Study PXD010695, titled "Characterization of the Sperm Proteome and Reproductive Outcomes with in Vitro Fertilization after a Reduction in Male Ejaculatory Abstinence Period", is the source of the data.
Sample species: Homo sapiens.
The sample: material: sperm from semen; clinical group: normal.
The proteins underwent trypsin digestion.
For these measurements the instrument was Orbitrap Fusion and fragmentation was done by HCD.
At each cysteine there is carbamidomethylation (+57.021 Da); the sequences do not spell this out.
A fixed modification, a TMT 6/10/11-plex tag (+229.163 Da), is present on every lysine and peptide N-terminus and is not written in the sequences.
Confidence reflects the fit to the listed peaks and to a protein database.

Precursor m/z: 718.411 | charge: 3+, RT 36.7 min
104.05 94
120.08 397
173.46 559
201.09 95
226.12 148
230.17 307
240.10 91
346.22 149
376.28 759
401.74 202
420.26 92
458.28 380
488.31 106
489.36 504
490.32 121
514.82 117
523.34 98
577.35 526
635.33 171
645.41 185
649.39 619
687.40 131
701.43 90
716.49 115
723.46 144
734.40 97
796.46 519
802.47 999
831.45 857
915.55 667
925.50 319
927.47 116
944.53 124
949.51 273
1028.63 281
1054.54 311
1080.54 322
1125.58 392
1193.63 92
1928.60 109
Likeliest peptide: FLSPQLIAEEFCLK - firm
Modified residues: only the fixed ones
Matched intensity: 60%
Bond coverage: 11 of 13
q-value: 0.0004
Protein: Serine/threonine-protein kinase Nek1 (NEK1, Q96PY6)
Measured neutral mass: 2152.211 Da
Stretches of unproven order: F1-L2, P4-Q5
Labelled peaks:
m/z 376.28: y1
m/z 489.36: y2
m/z 649.39: y3
m/z 796.46: y4
m/z 925.50: y5
m/z 1054.54: y6
m/z 1125.58: y7
m/z 490.32: b2
m/z 577.35: b3
m/z 802.47: b5
m/z 915.55: b6
m/z 1028.63: b7
m/z 201.09: AE internal
m/z 226.12: PQ internal
m/z 120.08: F immonium
m/z 230.17: intact tag